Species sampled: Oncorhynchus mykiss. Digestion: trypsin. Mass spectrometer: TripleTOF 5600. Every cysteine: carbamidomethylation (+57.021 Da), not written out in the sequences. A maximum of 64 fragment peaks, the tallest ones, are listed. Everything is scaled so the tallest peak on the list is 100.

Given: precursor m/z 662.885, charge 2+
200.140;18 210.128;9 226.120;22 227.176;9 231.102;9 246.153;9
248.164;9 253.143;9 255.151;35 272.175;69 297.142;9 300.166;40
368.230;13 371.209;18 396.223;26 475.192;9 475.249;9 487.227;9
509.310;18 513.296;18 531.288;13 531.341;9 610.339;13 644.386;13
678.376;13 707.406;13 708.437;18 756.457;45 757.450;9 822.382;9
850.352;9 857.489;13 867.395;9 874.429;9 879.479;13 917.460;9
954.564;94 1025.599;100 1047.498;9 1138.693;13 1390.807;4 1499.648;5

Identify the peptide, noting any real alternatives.
WIAPTPQAVITK (prob. 0.99)

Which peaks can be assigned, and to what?
248.164 is y2, 531.341 is y5, 756.457 is y7, 954.564 is y9, 1025.599 is y10, 513.296 is y10++, 1138.693 is y11, 300.166 is b2, 371.209 is b3, 272.175 is a2, 226.120 is int. PQ, 396.223 is int. PQAV, 509.310 is int. PQAVI

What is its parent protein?
MHC class I heavy chain (OnmyUAA-KD6, Q9TNN4), residues 151 to 162 (other genes whose proteins hold it: 19).

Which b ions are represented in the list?
b2 and b3.